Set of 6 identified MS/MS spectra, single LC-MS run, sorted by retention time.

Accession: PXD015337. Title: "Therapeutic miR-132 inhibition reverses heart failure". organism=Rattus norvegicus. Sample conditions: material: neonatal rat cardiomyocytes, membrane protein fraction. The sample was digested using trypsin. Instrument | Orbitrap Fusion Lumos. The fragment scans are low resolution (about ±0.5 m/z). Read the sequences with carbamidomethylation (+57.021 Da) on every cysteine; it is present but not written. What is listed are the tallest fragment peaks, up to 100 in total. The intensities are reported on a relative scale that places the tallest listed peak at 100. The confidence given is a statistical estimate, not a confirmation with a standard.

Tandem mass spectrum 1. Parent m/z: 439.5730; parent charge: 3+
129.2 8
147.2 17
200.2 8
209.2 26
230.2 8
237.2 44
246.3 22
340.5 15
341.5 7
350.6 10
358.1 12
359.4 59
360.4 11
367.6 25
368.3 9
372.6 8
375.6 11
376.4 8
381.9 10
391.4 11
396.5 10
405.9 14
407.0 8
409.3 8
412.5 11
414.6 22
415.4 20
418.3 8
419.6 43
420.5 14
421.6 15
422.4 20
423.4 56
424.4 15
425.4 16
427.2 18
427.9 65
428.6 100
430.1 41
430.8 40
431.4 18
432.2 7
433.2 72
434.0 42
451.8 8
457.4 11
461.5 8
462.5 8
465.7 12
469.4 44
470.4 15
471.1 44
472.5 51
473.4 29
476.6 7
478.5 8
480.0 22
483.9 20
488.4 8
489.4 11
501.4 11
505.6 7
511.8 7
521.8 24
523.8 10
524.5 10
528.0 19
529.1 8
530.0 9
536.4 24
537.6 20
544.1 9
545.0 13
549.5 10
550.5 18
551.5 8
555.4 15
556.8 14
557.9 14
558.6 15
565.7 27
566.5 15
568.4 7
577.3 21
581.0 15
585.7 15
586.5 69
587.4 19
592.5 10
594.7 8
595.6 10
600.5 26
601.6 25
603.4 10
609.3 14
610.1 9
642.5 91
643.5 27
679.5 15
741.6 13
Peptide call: TKEEDNQLIVK (0.99)
Fragment assignments: y1-H2O+ at 129.2, y1+ at 147.2, b2+ at 230.2, y2+ at 246.3, y6++ at 358.1, y3+ or b3+ at 359.4, b7++ at 423.4, y4+ at 472.5, b8++ or y8++ at 480.0, b4+ at 488.4, b9++ at 536.4, y5+ at 600.5, b5+ at 603.4

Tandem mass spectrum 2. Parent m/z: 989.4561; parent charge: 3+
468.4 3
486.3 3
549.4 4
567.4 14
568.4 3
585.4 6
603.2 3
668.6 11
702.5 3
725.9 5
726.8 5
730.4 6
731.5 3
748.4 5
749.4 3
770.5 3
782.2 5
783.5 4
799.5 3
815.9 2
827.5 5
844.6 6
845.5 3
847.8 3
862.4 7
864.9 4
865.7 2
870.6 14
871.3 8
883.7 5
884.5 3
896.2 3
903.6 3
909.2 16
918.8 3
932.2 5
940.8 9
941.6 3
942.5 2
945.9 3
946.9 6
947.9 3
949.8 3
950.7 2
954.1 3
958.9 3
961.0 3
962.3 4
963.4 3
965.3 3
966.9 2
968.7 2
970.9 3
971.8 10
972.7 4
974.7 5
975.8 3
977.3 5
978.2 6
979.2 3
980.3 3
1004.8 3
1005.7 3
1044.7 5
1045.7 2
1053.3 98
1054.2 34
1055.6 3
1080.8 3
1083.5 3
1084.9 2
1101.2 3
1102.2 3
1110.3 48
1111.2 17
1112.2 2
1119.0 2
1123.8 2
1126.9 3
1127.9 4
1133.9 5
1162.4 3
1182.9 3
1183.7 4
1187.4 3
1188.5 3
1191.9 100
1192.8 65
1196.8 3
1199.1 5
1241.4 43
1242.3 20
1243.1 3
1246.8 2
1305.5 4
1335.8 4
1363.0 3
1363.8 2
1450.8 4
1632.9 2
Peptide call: ELDKVYNPQNAEDDMIEMEEERLR (0.99)
Fragment assignments: b4+ at 486.3, b5-H2O+ at 567.4, b5-H2O+ 13C at 568.4, b5+ at 585.4, y10++ at 668.6, b6-H2O+ at 730.4, b6-H2O+ 13C at 731.5, b6+ at 748.4, b6+ 13C at 749.4, b7+ at 862.4, y21+++ at 870.6, y22+++ at 909.2, y15++ or y23-H2O+++ at 940.8, y7+ at 962.3, y7+ 13C at 963.4, y17++ at 1053.3, y18++ at 1110.3, y19++ at 1191.9, y20++ at 1241.4, y10+ at 1335.8, y11+ at 1450.8

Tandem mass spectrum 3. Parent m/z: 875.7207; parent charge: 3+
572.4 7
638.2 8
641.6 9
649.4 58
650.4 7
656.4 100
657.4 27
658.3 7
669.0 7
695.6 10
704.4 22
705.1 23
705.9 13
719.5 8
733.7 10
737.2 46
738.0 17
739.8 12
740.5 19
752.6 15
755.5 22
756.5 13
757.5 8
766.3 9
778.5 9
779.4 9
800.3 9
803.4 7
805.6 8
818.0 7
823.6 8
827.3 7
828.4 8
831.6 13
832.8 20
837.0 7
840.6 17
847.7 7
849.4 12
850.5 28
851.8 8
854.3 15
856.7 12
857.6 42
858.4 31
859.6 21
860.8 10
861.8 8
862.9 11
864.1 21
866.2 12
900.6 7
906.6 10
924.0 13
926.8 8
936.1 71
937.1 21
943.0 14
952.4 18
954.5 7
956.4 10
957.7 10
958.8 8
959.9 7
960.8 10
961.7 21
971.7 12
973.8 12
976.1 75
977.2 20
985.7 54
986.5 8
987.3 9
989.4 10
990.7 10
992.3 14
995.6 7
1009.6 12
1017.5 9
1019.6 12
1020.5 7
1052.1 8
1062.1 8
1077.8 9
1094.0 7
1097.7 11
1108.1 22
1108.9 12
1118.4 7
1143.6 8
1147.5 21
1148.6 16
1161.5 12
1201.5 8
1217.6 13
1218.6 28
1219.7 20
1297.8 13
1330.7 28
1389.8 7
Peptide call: YADIESSSYMAPYDNYVPSAPER (0.90)
Fragment assignments: b12-H2O++ at 649.4, y6+ at 656.4, y6+ 13C at 657.4, y12++ at 704.4, b13++ or y13++ at 739.8, y7+ at 755.5, y7+ 13C at 756.5, b7+ at 766.3, y14++ at 805.6, b15++ at 854.3, y8-H2O+ at 900.6, b16++ at 936.1, b17++ at 985.7, y18++ at 1017.5, b19++ at 1077.8, b10+ or y10+ at 1147.5, b11+ at 1218.6, b11+ 13C at 1219.7, y12-H2O+ at 1389.8

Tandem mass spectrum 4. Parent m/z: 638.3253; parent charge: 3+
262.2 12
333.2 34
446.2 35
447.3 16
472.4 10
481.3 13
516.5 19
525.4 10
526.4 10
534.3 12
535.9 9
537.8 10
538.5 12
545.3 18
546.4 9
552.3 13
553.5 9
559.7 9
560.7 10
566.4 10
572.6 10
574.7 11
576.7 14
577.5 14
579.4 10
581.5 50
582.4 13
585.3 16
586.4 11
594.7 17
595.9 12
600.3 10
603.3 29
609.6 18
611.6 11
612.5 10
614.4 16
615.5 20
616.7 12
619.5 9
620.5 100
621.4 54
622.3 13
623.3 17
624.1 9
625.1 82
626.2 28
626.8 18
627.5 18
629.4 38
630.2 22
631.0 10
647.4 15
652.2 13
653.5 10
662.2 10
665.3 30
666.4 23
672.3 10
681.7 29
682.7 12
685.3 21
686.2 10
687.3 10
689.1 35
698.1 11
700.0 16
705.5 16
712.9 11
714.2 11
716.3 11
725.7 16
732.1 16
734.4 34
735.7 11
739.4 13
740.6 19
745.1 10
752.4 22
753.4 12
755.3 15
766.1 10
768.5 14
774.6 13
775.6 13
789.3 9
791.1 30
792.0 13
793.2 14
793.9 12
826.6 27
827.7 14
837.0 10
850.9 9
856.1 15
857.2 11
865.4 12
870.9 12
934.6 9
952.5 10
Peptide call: AMTTFLSSLGAQCVIASR (0.99)
Fragment assignments: y2+ at 262.2, y3+ at 333.2, y4+ at 446.2, y9++ at 481.3, y10++ at 537.8, y5+ at 545.3, b5+ at 552.3, y11++ at 581.5, y12++ at 625.1, b6+ at 665.3, y6+ at 705.5, b14++ or b7-H2O+ at 734.4, b7+ at 752.4, b7+ 13C at 753.4, b15++ at 791.1, b16++ at 826.6, y16++ at 856.1, b9+ at 952.5

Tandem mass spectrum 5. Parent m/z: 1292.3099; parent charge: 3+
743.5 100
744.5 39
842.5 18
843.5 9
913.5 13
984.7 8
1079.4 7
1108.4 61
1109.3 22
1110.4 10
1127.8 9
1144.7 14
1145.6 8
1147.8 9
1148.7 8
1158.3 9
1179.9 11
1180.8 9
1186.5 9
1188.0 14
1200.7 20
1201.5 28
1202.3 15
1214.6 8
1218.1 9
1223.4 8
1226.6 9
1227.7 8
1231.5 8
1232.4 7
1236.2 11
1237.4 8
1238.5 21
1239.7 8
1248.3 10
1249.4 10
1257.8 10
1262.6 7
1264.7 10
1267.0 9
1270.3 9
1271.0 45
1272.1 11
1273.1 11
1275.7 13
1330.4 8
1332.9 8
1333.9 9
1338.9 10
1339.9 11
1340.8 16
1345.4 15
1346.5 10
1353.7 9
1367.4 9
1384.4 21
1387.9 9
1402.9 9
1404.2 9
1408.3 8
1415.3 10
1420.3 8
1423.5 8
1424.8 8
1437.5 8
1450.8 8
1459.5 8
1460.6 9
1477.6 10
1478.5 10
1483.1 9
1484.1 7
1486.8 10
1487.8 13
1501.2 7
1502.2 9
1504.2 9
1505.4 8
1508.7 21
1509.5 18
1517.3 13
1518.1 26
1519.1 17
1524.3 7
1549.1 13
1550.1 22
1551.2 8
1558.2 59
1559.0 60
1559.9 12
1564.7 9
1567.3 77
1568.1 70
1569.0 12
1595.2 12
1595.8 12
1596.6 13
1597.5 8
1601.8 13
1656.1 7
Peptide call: VTITLTDVNDNPPKFPQSVYQMSVSEAAVPGEEVGR (0.90)
Fragment assignments: y7+ at 743.5, y8+ at 842.5, y9+ at 913.5, y10+ or b18++ at 984.7, b21++ at 1179.9, y12+ at 1200.7, y23++ at 1248.3, y25++ at 1345.4, y27-H2O++ at 1450.8, b29++ at 1567.3, b15+ at 1656.1

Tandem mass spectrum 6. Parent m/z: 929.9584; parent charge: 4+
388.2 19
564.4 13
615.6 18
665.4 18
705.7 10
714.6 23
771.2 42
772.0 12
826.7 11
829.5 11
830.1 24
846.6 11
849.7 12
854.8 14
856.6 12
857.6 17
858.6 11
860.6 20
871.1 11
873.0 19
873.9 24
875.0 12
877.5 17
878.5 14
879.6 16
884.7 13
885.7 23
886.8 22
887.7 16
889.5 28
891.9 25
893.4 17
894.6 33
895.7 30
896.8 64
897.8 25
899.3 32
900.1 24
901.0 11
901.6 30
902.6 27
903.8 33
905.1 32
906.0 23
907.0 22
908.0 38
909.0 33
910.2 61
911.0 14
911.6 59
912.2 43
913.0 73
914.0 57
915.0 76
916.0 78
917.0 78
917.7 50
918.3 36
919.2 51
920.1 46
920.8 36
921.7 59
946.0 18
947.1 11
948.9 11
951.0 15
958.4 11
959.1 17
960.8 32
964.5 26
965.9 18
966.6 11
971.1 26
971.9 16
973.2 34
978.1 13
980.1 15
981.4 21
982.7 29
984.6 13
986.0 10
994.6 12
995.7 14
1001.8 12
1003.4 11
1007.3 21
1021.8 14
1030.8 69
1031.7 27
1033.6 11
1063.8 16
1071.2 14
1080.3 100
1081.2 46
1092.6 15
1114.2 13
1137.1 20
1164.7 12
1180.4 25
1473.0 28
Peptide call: TGPAATTLSDTAAAESLVDSSEVTVIGFFKDAGSDSAK (0.90)
Fragment assignments: y6+ at 564.4, b20-H2O++ at 921.7, y19++ or y29+++ at 973.2, y20++ at 1030.8, y21++ at 1080.3, y23++ at 1180.4